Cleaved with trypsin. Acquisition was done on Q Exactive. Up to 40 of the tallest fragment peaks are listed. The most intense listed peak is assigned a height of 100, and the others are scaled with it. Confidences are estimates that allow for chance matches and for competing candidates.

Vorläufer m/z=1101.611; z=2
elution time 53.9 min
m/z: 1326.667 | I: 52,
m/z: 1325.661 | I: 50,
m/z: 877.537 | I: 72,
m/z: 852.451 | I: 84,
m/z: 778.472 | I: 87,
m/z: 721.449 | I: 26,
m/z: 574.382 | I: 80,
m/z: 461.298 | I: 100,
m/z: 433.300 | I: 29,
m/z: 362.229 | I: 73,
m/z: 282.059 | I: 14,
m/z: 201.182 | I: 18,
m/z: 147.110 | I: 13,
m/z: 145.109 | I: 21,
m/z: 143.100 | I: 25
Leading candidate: (+304.21)-GVLFGVPGAFTPGC(+57.02)SK(+304.21) [90%]
Modifications: an iTRAQ 8-plex tag on the N-terminus, carbamidomethylation on C14 and an iTRAQ 8-plex tag on K16; Calculated mass: 2201.2128 Da; Explained intensity: 88%; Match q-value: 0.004; Measured neutral mass: 2201.207 Da; Residues whose order the peaks leave open: P7-T11, P12-K16
Fragment assignments:
852.451 y5
1325.661 y10
362.229 b1
461.298 b2
574.382 b3
721.449 b4
778.472 b5
877.537 b6
433.300 a2
1326.667 y10 M+1